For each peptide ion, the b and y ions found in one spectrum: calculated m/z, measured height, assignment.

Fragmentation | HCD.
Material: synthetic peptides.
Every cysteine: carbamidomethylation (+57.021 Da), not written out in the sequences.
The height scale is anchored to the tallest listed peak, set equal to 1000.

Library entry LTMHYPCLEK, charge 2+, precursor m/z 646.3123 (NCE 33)
[147.113] 130 y1;
[215.139] 90 b2;
[276.155] 60 y2;
[389.239] 50 y3;
[452.196] 20 b7++;
[473.726] 250 y7++;
[483.238] 90 b4;
[539.246] 130 y8++;
[549.270] 40 y4;
[589.770] 130 y9++;
[646.302] 1000 b5;
[809.386] 330 y6;
[903.385] 60 b7;
[946.445] 150 y7;
[1016.469] 30 b8;
[1077.486] 80 y8;
[1145.512] 30 b9;
[1178.533] 10 y9

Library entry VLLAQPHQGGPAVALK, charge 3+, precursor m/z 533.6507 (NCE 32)
[147.113] 150 y1;
[213.160] 510 b2;
[260.197] 110 y2;
[326.244] 50 b3;
[331.234] 130 y3;
[397.281] 10 b4;
[430.302] 30 y4;
[489.280] 210 y10++;
[537.806] 900 y11++;
[585.325] 30 b12++;
[598.392] 30 y6;
[601.836] 80 y12++;
[637.354] 380 y13++;
[655.414] 40 y7;
[693.896] 1000 y14++;
[712.435] 190 y8;
[750.438] 250 y15++;
[840.494] 130 y9;
[977.553] 60 y10;
[1074.605] 310 y11;
[1169.643] 20 b12

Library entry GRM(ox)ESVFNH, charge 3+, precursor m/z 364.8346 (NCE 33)
[156.077] 1000 y1;
[181.086] 20 b3++;
[209.098] 10 y3++;
[214.130] 180 b2;
[258.632] 20 y4++;
[270.120] 210 y2;
[289.124] 20 b5++;
[302.148] 20 y5++;
[361.165] 140 b3;
[412.192] 20 b7++;
[417.188] 180 y3;
[490.208] 120 b4;
[516.257] 60 y4;
[577.240] 120 b5;
[603.289] 10 y5